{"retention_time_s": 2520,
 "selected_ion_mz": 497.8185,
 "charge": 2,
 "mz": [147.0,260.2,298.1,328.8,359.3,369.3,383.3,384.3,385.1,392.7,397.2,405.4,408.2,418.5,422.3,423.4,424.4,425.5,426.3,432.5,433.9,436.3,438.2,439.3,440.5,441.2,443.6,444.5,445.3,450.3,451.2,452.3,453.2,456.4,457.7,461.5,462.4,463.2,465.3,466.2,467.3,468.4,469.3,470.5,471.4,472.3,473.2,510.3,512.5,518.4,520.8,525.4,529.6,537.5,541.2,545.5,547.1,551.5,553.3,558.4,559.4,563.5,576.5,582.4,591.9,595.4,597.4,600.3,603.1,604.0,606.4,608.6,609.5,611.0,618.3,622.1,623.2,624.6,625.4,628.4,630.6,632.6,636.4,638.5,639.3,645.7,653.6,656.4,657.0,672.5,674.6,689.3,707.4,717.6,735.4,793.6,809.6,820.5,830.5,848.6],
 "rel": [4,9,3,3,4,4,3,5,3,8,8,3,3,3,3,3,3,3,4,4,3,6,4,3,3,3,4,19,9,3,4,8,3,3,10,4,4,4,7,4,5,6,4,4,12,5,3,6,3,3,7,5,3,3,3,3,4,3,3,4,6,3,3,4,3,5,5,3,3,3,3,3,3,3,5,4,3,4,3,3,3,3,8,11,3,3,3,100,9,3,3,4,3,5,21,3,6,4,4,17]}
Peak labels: 147.0: y1; 260.2: y2; 359.3: y3; 559.4: y5; 656.4: y6; 436.3: b4; 636.4: b6; 735.4: b7; 848.6: b8; 638.5: y6-H2O; 830.5: b8-H2O; 639.3: y6-H2O isotope
ID: [Gln->pyro-Glu]-QVKPSLVIK (high, 99%)
PTMs: cyclisation to pyroglutamate on the N-terminus
Calculated monoisotopic mass: 993.6223 Da
Precursor mass error: +0.2 ppm
Bonds covered: 5 of 8

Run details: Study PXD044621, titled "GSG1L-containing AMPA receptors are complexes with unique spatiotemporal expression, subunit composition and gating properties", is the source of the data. Origin (species): Rattus norvegicus. The study characterises AMPA receptor complexes containing the auxiliary subunit GSG1L in rat brain. GSG1L-containing complexes were affinity purified from solubilized brain membranes of wild-type rats with three anti-GSG1L antibodies, with GSG1L knockout brain as negative control, and co-purified proteins were quantified by LC-MS/MS. Recorded for this sample: material: brain membranes; extract: affinity purified protein complexes, in-gel tryptic digest. The proteins had been digested by trypsin. The mass spectrometer used for acquisition was LTQ Orbitrap Elite. MS2 resolution: low (0.5 m/z tolerance).